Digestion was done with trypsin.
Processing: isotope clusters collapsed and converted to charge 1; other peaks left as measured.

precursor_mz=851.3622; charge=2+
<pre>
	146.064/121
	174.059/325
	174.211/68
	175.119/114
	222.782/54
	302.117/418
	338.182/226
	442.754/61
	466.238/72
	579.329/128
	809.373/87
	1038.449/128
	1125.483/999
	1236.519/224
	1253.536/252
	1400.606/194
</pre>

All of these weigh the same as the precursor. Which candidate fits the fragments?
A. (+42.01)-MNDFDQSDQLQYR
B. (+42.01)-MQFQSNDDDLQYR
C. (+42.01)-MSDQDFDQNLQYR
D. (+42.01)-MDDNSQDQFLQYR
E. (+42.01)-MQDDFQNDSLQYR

B, that is, (+42.01)-MQFQSNDDDLQYR.

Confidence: near certain, 99%
Matched peaks:
146.064 a1
174.059 b1
175.119 y1
302.117 b2
338.182 y2
466.238 y3
579.329 y4
809.373 y6
1038.449 y8
1125.483 y9
1236.519 y10-NH3
1253.536 y10
1400.606 y11